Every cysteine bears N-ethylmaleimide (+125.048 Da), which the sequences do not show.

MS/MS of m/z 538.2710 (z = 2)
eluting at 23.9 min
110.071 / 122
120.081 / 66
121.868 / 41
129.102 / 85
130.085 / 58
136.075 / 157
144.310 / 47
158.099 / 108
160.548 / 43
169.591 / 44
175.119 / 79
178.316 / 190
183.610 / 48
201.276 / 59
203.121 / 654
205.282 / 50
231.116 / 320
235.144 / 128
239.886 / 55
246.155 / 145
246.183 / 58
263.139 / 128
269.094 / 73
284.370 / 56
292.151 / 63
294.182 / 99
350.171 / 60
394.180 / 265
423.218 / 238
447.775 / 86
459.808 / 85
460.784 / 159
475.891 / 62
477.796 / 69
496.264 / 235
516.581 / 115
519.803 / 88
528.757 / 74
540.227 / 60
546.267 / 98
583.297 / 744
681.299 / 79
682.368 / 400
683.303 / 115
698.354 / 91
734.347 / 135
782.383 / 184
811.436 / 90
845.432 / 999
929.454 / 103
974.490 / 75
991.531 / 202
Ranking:
1. MVYVSPSHR | 0.98
Calculated mass: 1074.5280 Da
Matched intensity: 58%
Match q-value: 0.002
Measured neutral mass: 1074.527 Da
Peak labels: 175.119 = y1, 496.264 = y4, 583.297 = y5, 292.151 = y5²⁺, 682.368 = y6, 845.432 = y7, 423.218 = y7²⁺, 231.116 = b2, 394.180 = b3, 203.121 = a2, 235.144 = int VY-CO, 263.139 = int VY, 350.171 = int YVS, 110.071 = Imm-H, 136.075 = Imm-Y

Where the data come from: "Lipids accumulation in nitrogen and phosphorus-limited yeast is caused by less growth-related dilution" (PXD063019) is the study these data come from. Organisms in this study: Yarrowia lipolytica and Rhodotorula toruloides. Sample conditions: strain: IFO0880; material: cells; method: label-free data-dependent acquisition, Orbitrap Fusion Lumos. Enzymatic digestion was performed using trypsin. The method of fragmentation was HCD.